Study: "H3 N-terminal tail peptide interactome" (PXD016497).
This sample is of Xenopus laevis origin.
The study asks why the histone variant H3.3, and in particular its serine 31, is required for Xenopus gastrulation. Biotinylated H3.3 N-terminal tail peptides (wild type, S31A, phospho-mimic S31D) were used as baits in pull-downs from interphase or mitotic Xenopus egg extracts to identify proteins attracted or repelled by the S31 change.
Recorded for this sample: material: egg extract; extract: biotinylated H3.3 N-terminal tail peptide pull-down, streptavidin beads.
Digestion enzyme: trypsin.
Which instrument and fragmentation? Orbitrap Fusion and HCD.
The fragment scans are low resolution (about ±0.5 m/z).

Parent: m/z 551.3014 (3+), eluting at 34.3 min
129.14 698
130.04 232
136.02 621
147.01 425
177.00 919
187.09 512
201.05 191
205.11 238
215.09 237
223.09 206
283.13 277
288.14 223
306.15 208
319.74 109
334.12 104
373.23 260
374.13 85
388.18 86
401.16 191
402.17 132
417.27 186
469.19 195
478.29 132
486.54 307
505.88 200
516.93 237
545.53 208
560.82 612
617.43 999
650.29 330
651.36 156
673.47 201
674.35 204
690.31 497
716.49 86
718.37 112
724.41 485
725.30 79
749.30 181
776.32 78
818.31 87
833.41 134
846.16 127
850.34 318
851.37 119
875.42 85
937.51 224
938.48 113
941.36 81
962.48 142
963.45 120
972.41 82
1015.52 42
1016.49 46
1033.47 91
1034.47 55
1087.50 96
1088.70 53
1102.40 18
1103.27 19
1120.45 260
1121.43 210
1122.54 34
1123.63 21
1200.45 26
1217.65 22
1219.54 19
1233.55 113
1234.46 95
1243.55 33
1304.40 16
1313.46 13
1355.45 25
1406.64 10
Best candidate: GFTILSAEDKDSLKK [99%]
Mods: none; Theoretical neutral mass: 1650.8829 Da; Cleavages seen: 10 of 14; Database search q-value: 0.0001; Measured neutral mass: 1650.882 Da; Order not fixed by the main ion series: G1-F2, K10-S12, L13-K14
Ion assignments: 129.14 [y1-H2O], 147.01 [y1], 177.00 [a2], 187.09 [b2-H2O], 205.11 [b2], 288.14 [b3-H2O], 306.15 [b3], 388.18 [y3], 401.16 [b4-H2O or b8-H2O^2], 417.27 [y7^2], 545.53 [precursor-H2O^3], 560.82 [y10^2], 617.43 [y11^2], 674.35 [y12^2], 690.31 [b7], 718.37 [y6], 724.41 [y13^2], 833.41 [y7], 962.48 [y8], 1015.52 [y9-H2O], 1016.49 [y9-NH3], 1033.47 [y9], 1034.47 [y9 13C], 1120.45 [y10], 1121.43 [y10 13C], 1233.55 [y11], 1234.46 [y11 13C]